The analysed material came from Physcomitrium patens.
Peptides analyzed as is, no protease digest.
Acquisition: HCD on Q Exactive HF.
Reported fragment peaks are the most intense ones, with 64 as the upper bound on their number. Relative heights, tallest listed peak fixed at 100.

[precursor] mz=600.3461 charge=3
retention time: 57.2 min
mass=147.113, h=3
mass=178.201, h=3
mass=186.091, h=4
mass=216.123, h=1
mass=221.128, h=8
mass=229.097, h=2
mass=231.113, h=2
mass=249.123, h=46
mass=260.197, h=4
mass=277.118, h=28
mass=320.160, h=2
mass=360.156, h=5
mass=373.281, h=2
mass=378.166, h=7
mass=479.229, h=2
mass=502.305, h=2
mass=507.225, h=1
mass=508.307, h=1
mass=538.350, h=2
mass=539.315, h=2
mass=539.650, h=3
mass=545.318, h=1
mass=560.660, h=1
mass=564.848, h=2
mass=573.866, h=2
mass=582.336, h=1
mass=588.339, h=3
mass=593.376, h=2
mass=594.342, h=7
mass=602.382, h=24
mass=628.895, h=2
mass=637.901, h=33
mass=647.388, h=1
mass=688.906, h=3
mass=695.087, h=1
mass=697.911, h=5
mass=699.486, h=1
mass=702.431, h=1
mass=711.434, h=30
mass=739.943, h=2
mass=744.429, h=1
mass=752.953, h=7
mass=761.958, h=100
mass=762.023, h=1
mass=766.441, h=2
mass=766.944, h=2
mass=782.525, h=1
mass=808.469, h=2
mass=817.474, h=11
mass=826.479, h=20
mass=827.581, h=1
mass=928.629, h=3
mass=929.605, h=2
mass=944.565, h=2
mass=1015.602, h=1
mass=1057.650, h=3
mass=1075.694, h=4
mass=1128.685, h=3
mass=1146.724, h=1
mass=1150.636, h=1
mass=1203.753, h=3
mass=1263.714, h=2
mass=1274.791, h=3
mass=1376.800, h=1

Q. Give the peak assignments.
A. 147.113 [y1] | 260.197 [y2] | 373.281 [y3] | 699.486 [y6] | 827.581 [y7] | 928.629 [y8] | 1075.694 [y9] | 538.350 [y9^2] | 1146.724 [y10] | 573.866 [y10^2] | 1203.753 [y11] | 602.382 [y11^2] | 1274.791 [y12] | 637.901 [y12^2] | 711.434 [y13^2] | 761.958 [y14^2] | 508.307 [y14^3] | 826.479 [y15^2] | 277.118 [b2] | 378.166 [b3] | 593.376 [y11-H2O^2] | 628.895 [y12-H2O^2] | 702.431 [y13-H2O^2] | 752.953 [y14-H2O^2] | 817.474 [y15-H2O^2] | 360.156 [b3-H2O] | 507.225 [b4-H2O] | 249.123 [a2] | 594.342 [precursor-H2O^3] | 320.160 [internal TFA]

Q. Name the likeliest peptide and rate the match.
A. {"FETFAGAFTKRGLLLK": "99%"}